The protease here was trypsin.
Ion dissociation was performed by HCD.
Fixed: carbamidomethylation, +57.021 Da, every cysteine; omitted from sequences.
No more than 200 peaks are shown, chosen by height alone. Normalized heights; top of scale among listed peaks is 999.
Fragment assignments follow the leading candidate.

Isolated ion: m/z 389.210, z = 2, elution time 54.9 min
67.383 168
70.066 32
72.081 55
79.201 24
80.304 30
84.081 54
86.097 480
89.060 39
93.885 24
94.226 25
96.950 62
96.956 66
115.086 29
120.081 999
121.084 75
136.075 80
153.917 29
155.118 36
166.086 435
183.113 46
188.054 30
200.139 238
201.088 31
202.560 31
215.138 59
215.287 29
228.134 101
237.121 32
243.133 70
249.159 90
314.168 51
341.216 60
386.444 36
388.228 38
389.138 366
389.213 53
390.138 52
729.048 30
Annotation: 166.086 (y(1) +F), 237.121 (y(2) +A), 228.134 (b(2) +NI), 341.216 (b(3) +L), 200.139 (a(2)), 389.213 (p(2+)), 201.088 (int(EA)), 215.138 (int(LE-28)), 243.133 (int(LE)), 314.168 (int(LEA)), 86.097 (Imm-L/I), 120.081 (Imm-F), 121.084 (Imm-F+i)
Peptide: NILEAAF - 85% / something unlisted - 15%
Monoisotopic mass: 776.4069 Da | Explained intensity: 64% | Backbone bonds with an ion: 4 of 6 | Termini: one end was not made by the enzyme | Order not fixed by the main ion series: N1-I2, E4-A5